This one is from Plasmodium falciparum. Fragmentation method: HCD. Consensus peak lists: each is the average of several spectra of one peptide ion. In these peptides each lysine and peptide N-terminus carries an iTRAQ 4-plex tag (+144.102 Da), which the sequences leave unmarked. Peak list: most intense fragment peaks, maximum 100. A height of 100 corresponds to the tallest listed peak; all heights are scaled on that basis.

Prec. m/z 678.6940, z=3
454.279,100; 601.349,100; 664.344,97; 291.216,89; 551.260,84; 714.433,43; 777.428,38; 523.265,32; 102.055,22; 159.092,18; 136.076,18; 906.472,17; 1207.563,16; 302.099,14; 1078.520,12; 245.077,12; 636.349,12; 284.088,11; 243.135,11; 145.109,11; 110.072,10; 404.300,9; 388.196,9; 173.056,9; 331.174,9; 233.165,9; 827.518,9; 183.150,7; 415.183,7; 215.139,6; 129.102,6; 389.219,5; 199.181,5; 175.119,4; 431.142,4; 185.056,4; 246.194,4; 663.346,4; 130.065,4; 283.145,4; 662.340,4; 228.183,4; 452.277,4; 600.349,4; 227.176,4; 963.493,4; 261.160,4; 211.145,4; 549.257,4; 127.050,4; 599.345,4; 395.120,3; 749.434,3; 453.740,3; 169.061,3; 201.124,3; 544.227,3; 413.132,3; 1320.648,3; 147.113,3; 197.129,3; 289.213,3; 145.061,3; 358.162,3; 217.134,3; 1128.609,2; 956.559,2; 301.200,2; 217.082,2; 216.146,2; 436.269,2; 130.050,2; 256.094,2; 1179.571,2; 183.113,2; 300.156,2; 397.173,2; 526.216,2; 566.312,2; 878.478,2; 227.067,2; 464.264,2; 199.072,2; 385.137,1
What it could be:
- ADGYIIEGDELLFYK: 0.99
Modified residues: only the fixed ones | Chemical formula: C90[13C]6H144N18[15N]2O28
Assigned peaks:
454.279 y(2)
601.349 y(3)
664.344 b(5)
291.216 y(1)
551.260 b(4)
714.433 y(4)
777.428 b(6)
523.265 a(4)
102.055 imm E
136.076 imm Y
906.472 b(7)
1207.563 b(10)
302.099 EGD internal
1078.520 b(9)
245.077 DE internal
636.349 a(5)
284.088 EGD-H2O internal
243.135 IE internal
145.109 intact tag
388.196 b(3)
173.056 DG internal
331.174 b(2)
233.165 LF-CO internal
827.518 y(5)
415.183 IEGD internal
215.139 IE-CO internal
199.181 II-CO internal
431.142 EGDE internal
227.176 II internal
963.493 b(8)
261.160 LF internal
749.434 a(6)
1320.648 b(11)
145.061 DG-CO internal
358.162 DEL internal
1128.609 y(8)
956.559 y(6)
217.082 DE-CO internal
216.146 b(1)
436.269 y(2)-H2O
1179.571 a(10)
300.156 IEG internal
878.478 a(7)
227.067 DE-H2O internal